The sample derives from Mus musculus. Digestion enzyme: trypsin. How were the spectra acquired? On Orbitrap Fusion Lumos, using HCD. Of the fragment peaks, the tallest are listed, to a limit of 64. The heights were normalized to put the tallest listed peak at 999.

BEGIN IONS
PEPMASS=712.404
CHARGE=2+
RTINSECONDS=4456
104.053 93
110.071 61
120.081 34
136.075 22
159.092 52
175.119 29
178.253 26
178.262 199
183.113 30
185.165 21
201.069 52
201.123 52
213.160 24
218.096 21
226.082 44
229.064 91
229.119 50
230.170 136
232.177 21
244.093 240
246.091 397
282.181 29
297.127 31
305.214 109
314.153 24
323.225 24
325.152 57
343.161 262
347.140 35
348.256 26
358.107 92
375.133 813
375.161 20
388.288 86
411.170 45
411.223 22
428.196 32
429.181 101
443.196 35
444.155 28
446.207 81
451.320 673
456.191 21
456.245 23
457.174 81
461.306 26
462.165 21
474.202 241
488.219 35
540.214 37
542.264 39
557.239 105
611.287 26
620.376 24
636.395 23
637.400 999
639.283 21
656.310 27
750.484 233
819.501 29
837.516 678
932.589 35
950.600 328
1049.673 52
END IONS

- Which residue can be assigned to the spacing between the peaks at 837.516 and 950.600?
  A residue mass of 113.084, that of leucine or isoleucine (L/I), matches the observed gap of 113.084.

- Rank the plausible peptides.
  MNEVISLWK[TMTpro]
Confidence: high

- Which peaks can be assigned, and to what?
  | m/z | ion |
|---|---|
| 637.400 | y2+ |
| 375.133 | b3+ |
| 837.516 | y4+ |
| 451.320 | y1+ |
| 246.091 | b2+ |
| 950.600 | y5+ |
| 343.161 | internal NEV |
| 474.202 | b4+ |
| 244.093 | internal NE |
| 750.484 | y3+ |
| 305.214 | whole tag |
| 104.053 | Imm-M |
| 358.107 | b3-NH3+ |
| 229.064 | b2-NH3+ |
| 446.207 | a4+ |
| 457.174 | b4-NH3+ |
| 325.152 | internal NEV-H2O |
| 1049.673 | y6+ |
| 201.123 | internal IS |
| 159.092 | Imm-W |
| 229.119 | internal EV |
| 226.082 | internal NE-H2O |
| 932.589 | y5-H2O+ |
| 347.140 | a3+ |
| 183.113 | internal IS-H2O |
| 819.501 | y4-H2O+ |
| 656.310 | b6-H2O+ |
| 620.376 | y2-NH3+ |
| 213.160 | internal VI |
| 456.245 | internal NEVI |
| 218.096 | a2+ |
| 185.165 | internal VI-CO |
| 456.191 | b4-H2O+ |

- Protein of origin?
  Spectrin alpha chain, non-erythrocytic 1 (Sptan1, P16546), residues 653 to 661.